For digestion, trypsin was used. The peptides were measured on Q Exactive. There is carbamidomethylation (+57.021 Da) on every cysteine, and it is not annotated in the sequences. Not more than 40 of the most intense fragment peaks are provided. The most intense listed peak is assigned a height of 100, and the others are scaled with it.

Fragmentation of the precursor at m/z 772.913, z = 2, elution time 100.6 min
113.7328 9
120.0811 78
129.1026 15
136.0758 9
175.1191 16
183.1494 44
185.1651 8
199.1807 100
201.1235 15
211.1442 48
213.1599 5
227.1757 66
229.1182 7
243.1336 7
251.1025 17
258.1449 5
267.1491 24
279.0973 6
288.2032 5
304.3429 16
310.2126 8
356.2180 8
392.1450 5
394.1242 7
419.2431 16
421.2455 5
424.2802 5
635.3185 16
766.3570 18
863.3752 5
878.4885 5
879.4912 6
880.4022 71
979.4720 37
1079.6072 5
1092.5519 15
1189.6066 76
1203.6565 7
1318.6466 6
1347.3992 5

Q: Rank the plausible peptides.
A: LLEPLVNMTDMLR
Certainty: very strong, 99%

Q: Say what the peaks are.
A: 175.1191: y1 | 288.2032: y2 | 419.2431: y3 | 635.3185: y5 | 766.3570: y6 | 880.4022: y7 | 979.4720: y8 | 1092.5519: y9 | 1189.6066: y10 | 1318.6466: y11 | 227.1757: b2 | 356.2180: b3 | 863.3752: y7-17 | 199.1807: a2 | 183.1494: int. PL-28 | 185.1651: int. LV-28 | 211.1442: int. PL | 213.1599: int. LV | 243.1336: int. LE | 310.2126: int. PLV

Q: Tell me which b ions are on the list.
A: b2 and b3.

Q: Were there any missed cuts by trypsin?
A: Count: 0.

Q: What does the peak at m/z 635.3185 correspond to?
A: At m/z 635.3185 the ion is y5, which denotes the last 5 residues (TDMLR), charge 1+.